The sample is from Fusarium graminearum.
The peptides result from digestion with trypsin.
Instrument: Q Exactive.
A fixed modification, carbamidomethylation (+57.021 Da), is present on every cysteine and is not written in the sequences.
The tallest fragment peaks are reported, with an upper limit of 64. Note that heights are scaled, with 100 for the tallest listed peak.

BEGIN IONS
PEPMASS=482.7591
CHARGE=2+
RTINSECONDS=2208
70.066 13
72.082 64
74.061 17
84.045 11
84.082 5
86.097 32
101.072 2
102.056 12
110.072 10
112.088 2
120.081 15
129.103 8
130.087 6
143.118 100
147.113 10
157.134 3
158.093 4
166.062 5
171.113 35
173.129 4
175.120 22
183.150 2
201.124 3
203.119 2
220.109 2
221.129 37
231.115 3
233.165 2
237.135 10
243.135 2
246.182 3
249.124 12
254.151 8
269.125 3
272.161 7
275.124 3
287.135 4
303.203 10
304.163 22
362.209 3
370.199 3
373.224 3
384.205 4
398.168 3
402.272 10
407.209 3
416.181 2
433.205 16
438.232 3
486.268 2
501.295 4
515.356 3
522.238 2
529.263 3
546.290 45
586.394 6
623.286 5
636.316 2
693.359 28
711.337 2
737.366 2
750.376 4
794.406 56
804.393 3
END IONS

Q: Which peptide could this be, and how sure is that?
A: AVTFLEER
Probability: 99%

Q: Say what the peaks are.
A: imm. V (72.082), imm. T (74.061), imm. E-H2O (84.045), imm. L/I (86.097), imm. E (102.056), imm. R-NH3 (112.088), imm. F (120.081), a2 (143.118), y1-NH3 (158.093), b2 (171.113), internal-VT-CO (173.129), y1 (175.120), internal-VT (201.124), internal-TF-CO (221.129), internal-TF-H2O (231.115), internal-LE (243.135), internal-TF (249.124), b3-H2O (254.151), b3 (272.161), y2-NH3 (287.135), y2 (304.163), internal-TFL (362.209), y3-NH3 (416.181), y3 (433.205), y7-H2O 2+ (438.232), y4-NH3 (529.263), y4 (546.290), y5 (693.359), y6 (794.406)

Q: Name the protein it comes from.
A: DHHA2 domain-containing protein (FUG_LOCUS89272, A0A4E9DNE1, Gibberella zeae), residues 218 to 225.